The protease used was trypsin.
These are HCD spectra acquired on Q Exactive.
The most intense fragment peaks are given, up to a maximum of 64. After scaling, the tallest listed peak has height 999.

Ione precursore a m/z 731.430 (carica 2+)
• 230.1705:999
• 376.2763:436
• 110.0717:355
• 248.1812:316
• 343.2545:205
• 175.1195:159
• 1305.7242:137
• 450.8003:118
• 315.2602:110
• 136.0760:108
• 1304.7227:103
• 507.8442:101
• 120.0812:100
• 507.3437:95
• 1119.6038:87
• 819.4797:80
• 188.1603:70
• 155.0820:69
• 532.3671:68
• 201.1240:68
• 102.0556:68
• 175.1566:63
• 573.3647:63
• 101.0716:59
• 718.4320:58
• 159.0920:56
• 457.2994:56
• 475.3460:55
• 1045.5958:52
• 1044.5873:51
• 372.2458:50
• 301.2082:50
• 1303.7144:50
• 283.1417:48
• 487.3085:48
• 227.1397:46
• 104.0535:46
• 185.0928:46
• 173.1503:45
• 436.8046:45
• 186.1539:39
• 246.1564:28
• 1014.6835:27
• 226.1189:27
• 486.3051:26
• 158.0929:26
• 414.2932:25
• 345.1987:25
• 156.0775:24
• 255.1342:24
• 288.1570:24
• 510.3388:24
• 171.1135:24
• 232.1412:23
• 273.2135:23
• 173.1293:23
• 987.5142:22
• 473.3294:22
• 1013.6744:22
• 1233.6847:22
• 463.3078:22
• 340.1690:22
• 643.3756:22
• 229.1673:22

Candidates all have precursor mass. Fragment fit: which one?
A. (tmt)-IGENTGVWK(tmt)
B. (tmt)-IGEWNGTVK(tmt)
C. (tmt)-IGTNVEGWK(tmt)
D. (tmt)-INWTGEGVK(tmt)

(D)
Matched b and y fragment ions: 5 for A, 5 for B, 3 for C and 10 for D.

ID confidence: very strong
Peak labels: y1 +K(tmt) (376.2763) | y2 +V (475.3460) | y3 +G (532.3671) | y5 +GE (718.4320) | y6 +T (819.4797) | y8 +NW (1119.6038) | b1 +(tmt)-I (343.2545) | b2 +N (457.2994) | b3 +W (643.3756) | b7 (987.5142) | a1 (315.2602) | immonium E (102.0556) | immonium W (159.0920) | intact tag (230.1705)